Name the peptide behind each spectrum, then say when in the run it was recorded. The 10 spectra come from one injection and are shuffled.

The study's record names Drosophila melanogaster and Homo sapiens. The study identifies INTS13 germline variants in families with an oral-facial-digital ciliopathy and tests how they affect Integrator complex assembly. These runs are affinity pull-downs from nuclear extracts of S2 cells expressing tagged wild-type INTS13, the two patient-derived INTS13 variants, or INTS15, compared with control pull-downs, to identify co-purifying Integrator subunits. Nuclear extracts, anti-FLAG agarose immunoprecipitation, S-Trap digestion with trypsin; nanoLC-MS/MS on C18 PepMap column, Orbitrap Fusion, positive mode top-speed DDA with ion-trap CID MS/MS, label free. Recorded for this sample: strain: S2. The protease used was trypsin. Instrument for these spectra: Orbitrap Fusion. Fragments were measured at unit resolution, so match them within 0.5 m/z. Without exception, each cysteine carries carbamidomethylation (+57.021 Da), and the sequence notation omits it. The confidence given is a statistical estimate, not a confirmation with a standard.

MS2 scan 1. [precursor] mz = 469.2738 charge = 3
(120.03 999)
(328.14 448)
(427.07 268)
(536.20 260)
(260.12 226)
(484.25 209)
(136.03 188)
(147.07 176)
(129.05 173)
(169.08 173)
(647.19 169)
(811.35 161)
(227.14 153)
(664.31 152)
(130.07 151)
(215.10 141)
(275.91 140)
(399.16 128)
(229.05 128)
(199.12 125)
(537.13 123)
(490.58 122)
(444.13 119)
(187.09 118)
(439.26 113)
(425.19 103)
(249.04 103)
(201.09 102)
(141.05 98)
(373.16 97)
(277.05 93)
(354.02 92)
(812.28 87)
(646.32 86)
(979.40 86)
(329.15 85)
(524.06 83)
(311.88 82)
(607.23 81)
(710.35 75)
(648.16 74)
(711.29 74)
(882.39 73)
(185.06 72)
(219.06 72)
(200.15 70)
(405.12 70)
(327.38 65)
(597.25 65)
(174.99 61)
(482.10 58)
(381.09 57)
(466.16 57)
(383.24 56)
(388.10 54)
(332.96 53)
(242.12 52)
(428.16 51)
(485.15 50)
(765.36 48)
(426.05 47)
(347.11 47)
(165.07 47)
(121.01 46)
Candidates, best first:
1. VDLVPAFQYLLK (confidence 99%)
Marked peaks: 147.07 = y1; 260.12 = y2; 373.16 = y3; 536.20 = y4; 664.31 = y5; 811.35 = y6; 882.39 = y7; 979.40 = y8; 490.58 = y8²⁺; 215.10 = b2; 328.14 = b3; 129.05 = y1-H2O; 242.12 = y2-H2O; 646.32 = y5-H2O; 399.16 = a4; 187.09 = y3²⁺ or a2; 120.03 = imm(F); 136.03 = imm(Y); 537.13 = y4+i; 812.28 = y6+i
Recorded at 34.9 min

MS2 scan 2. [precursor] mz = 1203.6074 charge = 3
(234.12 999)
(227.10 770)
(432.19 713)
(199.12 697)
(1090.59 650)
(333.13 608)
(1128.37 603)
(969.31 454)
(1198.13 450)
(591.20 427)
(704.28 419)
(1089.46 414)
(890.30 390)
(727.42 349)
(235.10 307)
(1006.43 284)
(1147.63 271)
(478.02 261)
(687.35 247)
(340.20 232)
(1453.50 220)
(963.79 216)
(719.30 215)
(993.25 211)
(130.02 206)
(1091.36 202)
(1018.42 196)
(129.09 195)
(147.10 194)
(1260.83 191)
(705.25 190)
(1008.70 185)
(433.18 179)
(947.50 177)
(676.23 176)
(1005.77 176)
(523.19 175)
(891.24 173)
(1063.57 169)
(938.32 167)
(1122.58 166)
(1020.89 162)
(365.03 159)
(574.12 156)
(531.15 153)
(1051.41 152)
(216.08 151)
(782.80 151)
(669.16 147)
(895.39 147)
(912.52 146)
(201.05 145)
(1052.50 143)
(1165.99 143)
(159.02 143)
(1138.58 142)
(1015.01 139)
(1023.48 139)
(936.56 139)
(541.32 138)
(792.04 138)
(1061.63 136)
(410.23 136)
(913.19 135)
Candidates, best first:
1. LIISNYPHLSMVDDWLEEHNLAQGNSTVVVSK (confidence 99%)
Marked peaks: 147.10 = y1; 234.12 = y2; 333.13 = y3; 432.19 = y4; 531.15 = y5; 719.30 = y7; 890.30 = y9; 1018.42 = y10; 1089.46 = y11; 727.42 = y14²⁺; 792.04 = y15²⁺; 913.19 = y17²⁺; 1006.43 = y18²⁺; 1063.57 = y19²⁺; 969.31 = y26³⁺; 1061.63 = y28³⁺; 1090.59 = y29³⁺; 1128.37 = y30³⁺; 1165.99 = y31³⁺; 227.10 = b2; 340.20 = b3; 541.32 = b5; 704.28 = b6; 938.32 = b8; 1051.41 = b9; 1138.58 = b10; 1260.83 = b21²⁺; 993.25 = b26³⁺; 129.09 = y1-H2O; 130.02 = y1-NH3; 216.08 = y2-H2O; 523.19 = b5-H2O; 687.35 = b6-NH3; 199.12 = a2; 1023.48 = a9 or y27³⁺; 1453.50 = y26²⁺ or y14; 159.02 = imm(W); 433.18 = y4+i; 705.25 = b6+i; 891.24 = y9+i
Recorded at 31.5 min

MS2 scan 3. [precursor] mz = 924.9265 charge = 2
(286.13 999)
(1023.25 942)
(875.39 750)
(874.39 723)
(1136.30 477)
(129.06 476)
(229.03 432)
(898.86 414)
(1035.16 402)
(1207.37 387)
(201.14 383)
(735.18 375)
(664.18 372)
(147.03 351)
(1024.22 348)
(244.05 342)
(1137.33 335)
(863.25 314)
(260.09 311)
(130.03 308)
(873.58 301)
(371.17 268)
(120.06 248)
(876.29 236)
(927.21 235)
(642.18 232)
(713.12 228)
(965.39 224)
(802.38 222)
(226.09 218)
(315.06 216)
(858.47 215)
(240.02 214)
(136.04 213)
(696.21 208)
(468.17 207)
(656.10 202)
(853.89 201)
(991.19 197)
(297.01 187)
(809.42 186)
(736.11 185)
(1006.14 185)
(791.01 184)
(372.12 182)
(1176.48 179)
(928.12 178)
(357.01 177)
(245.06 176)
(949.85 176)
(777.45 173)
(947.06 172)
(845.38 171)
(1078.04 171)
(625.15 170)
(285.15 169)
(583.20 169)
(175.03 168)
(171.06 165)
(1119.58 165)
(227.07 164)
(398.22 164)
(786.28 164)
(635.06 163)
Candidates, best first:
1. DLGLNEALCQACDELK (confidence 99%)
Marked peaks: 147.03 = y1; 260.09 = y2; 664.18 = y5; 735.18 = y6; 863.25 = y7; 1023.25 = y8; 1136.30 = y9; 1207.37 = y10; 229.03 = b2; 286.13 = b3; 642.18 = b6; 713.12 = b7; 129.06 = y1-H2O; 858.47 = y15-H2O²⁺; 625.15 = b6-NH3; 696.21 = b7-NH3; 201.14 = a2; 371.17 = a4 or y3-H2O; 736.11 = y6+i; 1024.22 = y8+i; 1137.33 = y9+i
Recorded at 30.0 min

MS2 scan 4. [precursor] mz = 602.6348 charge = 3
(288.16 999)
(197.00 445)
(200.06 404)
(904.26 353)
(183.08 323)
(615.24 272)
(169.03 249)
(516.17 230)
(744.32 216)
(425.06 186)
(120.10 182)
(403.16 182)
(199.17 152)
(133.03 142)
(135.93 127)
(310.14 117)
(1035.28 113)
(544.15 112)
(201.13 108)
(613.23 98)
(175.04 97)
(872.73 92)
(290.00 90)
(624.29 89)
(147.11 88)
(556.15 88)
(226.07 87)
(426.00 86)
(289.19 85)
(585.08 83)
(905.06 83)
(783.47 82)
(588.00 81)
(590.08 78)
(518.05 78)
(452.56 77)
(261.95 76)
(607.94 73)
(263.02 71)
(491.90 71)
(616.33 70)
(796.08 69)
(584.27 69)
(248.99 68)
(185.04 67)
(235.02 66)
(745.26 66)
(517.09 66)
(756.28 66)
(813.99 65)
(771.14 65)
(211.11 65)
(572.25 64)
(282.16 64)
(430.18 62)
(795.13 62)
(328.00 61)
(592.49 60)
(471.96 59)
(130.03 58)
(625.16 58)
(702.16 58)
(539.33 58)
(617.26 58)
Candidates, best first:
1. AQPVIDFMCEVLDIR (confidence 99%)
Marked peaks: 175.04 = y1; 288.16 = y2; 403.16 = y3; 516.17 = y4; 615.24 = y5; 744.32 = y6; 904.26 = y7; 452.56 = y7²⁺; 1035.28 = y8; 200.06 = b2; 624.29 = b6; 702.16 = b12²⁺; 183.08 = b2-NH3; 120.10 = imm(F); 517.09 = y4+i; 616.33 = y5+i; 745.26 = y6+i; 905.06 = y7+i
Recorded at 38.6 min

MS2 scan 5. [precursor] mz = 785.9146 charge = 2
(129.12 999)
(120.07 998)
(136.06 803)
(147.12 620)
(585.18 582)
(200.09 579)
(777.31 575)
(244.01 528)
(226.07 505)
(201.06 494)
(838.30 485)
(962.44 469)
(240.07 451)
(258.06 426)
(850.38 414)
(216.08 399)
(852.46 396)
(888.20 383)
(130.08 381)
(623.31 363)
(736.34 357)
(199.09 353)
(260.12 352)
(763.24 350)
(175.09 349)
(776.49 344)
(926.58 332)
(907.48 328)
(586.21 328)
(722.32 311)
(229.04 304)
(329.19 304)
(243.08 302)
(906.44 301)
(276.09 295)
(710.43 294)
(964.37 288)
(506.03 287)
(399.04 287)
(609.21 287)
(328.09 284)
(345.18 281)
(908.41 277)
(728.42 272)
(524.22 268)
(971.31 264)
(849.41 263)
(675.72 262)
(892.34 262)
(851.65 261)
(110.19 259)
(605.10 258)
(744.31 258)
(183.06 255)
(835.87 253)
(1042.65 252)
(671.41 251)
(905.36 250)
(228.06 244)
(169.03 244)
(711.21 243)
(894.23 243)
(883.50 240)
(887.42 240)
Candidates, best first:
1. DLQDHIQNLFSLK (confidence 99%)
Marked peaks: 147.12 = y1; 260.12 = y2; 849.41 = y7; 962.44 = y8; 728.42 = y12²⁺; 229.04 = b2; 609.21 = b5; 722.32 = b6; 850.38 = b7; 964.37 = b8; 129.12 = y1-H2O; 329.19 = a3; 777.31 = parent-H2O²⁺; 110.19 = imm(H); 120.07 = imm(F)
Recorded at 28.7 min

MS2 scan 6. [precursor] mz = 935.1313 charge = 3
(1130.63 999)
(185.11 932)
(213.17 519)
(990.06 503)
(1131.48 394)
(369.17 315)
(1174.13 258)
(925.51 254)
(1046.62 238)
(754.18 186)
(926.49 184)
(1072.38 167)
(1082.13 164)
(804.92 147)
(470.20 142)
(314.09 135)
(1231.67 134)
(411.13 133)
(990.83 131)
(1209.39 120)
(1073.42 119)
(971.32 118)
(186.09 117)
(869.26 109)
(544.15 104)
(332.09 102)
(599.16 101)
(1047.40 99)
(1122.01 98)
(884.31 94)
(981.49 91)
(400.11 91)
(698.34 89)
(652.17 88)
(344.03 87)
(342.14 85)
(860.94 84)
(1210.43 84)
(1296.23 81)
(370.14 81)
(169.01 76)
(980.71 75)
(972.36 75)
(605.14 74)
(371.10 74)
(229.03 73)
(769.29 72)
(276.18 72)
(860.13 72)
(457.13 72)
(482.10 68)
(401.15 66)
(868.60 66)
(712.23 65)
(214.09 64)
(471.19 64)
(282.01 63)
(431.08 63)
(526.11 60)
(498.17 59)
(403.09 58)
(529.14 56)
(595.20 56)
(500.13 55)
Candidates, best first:
1. IVEDSPAIELQAEAQHTSGEVETPPR (confidence 99%)
Marked peaks: 369.17 = y3; 470.20 = y4; 599.16 = y5; 884.31 = y8; 971.32 = y9; 1072.38 = y10; 1209.39 = y11; 605.14 = y11²⁺; 769.29 = y14²⁺; 804.92 = y15²⁺; 869.26 = y16²⁺; 925.51 = y17²⁺; 990.06 = y18²⁺; 1046.62 = y19²⁺; 1082.13 = y20²⁺; 1130.63 = y21²⁺; 754.18 = y21³⁺; 1174.13 = y22²⁺; 1231.67 = y23²⁺; 1296.23 = y24²⁺; 213.17 = b2; 342.14 = b3; 457.13 = b4; 544.15 = b5; 712.23 = b7; 526.11 = b5-H2O; 185.11 = a2; 314.09 = a3; 698.34 = y6 or b13²⁺; 370.14 = y3+i; 972.36 = y9+i; 1073.42 = y10+i; 1210.43 = y11+i
Recorded at 22.8 min

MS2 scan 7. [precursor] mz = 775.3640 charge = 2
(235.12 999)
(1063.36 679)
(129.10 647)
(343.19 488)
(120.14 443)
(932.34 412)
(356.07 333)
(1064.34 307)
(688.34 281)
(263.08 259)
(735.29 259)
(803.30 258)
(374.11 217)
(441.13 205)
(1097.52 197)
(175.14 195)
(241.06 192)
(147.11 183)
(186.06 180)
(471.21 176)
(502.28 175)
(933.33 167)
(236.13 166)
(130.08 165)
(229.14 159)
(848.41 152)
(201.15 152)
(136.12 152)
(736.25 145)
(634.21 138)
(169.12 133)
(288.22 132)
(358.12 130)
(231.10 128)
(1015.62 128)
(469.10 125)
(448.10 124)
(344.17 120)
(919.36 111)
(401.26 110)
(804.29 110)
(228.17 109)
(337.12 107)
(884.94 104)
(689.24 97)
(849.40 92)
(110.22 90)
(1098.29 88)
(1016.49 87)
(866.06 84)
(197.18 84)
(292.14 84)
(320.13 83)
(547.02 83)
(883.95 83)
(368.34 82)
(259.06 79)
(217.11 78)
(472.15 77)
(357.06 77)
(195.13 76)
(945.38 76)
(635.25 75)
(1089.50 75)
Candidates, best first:
1. EEDIMEDWTIIR (confidence 99%)
Marked peaks: 175.14 = y1; 288.22 = y2; 401.26 = y3; 502.28 = y4; 688.34 = y5; 803.30 = y6; 932.34 = y7; 1063.36 = y8; 259.06 = b2; 374.11 = b3; 241.06 = b2-H2O; 356.07 = b3-H2O; 469.10 = b4-H2O; 231.10 = a2; 357.06 = b3-H2O+i; 689.24 = y5+i; 804.29 = y6+i; 933.33 = y7+i; 1064.34 = y8+i
Recorded at 31.3 min

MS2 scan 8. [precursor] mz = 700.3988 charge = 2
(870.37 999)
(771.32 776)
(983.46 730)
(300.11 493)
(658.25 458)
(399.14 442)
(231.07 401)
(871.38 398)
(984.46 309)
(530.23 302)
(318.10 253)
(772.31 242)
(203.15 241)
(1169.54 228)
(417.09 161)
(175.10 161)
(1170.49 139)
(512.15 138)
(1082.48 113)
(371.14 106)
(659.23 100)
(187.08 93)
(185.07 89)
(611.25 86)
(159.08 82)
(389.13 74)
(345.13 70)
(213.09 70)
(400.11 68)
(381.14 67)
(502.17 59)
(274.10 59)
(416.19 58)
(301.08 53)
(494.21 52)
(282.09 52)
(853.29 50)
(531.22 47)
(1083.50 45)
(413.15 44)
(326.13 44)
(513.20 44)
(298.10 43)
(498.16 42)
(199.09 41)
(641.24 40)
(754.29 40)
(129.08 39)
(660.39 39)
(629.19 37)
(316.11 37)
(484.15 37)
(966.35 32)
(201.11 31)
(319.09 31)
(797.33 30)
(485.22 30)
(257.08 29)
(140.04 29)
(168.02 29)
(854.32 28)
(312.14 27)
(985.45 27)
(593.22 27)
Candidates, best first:
1. TESVIVLQNAAVR (confidence 99%)
Marked peaks: 175.10 = y1; 274.10 = y2; 345.13 = y3; 416.19 = y4; 530.23 = y5; 658.25 = y6; 771.32 = y7; 870.37 = y8; 983.46 = y9; 1082.48 = y10; 1169.54 = y11; 231.07 = b2; 318.10 = b3; 417.09 = b4; 629.19 = b6; 257.08 = y2-NH3; 641.24 = y6-NH3; 754.29 = y7-NH3; 213.09 = b2-H2O; 300.11 = b3-H2O; 611.25 = b6-H2O; 203.15 = a2; 389.13 = a4; 502.17 = a5; 399.14 = b4-H2O or y4-NH3; 512.15 = b5-H2O or y5-H2O; 531.22 = y5+i; 659.23 = y6+i; 772.31 = y7+i; 871.38 = y8+i; 1083.50 = y10+i; 1170.49 = y11+i
Recorded at 21.1 min

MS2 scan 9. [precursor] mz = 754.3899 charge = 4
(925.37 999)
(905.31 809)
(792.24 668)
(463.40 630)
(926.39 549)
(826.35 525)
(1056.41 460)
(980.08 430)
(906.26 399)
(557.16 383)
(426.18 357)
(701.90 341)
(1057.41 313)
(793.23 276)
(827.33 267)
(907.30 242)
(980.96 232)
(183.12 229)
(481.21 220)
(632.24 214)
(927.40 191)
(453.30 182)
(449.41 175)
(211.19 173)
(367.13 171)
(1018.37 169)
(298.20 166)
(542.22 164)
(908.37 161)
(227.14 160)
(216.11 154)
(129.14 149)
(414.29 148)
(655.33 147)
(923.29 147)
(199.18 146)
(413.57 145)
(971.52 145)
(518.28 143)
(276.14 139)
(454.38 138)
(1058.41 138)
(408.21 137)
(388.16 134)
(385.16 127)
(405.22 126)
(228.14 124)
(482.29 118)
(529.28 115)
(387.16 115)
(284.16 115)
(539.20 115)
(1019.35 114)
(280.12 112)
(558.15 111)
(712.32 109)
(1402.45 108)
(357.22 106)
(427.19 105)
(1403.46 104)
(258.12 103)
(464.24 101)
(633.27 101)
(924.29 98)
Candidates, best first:
1. KATLQIGNVMPLSQMPEGTIICNLEEK (confidence 99%)
Marked peaks: 276.14 = y2; 405.22 = y3; 518.28 = y4; 632.24 = y5; 792.24 = y6; 905.31 = y7; 453.30 = y7²⁺; 1018.37 = y8; 1402.45 = y12; 701.90 = y12²⁺; 980.08 = y17²⁺; 542.22 = b5; 655.33 = b6; 712.32 = b7; 826.35 = b8; 413.57 = b8²⁺; 925.37 = b9; 463.40 = b9²⁺; 1056.41 = b10; 258.12 = y2-H2O; 633.27 = y5+i; 793.23 = y6+i; 827.33 = b8+i; 906.26 = y7+i; 926.39 = b9+i; 1019.35 = y8+i; 1057.41 = b10+i; 1403.46 = y12+i
Recorded at 31.4 min

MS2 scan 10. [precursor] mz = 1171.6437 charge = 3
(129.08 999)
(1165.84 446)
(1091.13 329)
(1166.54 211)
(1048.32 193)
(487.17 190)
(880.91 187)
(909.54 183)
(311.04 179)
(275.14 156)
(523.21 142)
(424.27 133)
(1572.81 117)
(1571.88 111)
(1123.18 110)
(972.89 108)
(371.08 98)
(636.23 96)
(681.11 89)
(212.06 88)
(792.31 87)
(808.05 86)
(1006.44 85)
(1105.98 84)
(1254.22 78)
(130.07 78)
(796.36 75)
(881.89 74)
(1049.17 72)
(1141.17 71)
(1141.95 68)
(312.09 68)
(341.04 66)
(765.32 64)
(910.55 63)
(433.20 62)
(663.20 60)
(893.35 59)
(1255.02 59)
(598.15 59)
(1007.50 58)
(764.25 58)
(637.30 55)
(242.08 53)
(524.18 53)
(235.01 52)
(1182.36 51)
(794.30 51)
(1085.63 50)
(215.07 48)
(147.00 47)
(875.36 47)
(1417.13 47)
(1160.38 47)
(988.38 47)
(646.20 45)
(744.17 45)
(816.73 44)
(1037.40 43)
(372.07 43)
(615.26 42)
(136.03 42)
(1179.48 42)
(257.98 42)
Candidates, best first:
1. ELKPNVLVIPEAYTKPHPSAPNLFIEQPDKK (confidence 99%)
Marked peaks: 147.00 = y1; 275.14 = y2; 487.17 = y4; 615.26 = y5; 744.17 = y6; 792.31 = y14²⁺; 909.54 = y16²⁺; 1105.98 = y19²⁺; 1141.17 = y20²⁺; 1254.22 = y22²⁺; 1571.88 = y28²⁺; 1091.13 = y29³⁺; 371.08 = b3; 681.11 = b6; 341.04 = b6²⁺; 794.30 = b7; 893.35 = b8; 1006.44 = b9; 129.08 = y1-H2O; 257.98 = y2-NH3; 598.15 = y5-NH3; 663.20 = b6-H2O; 875.36 = b8-H2O; 1085.63 = b10-H2O; 215.07 = a2; 1048.32 = y28³⁺ or b19-H2O²⁺; 1165.84 = parent-H2O³⁺; 136.03 = imm(Y); 1007.50 = b9+i
Recorded at 24.3 min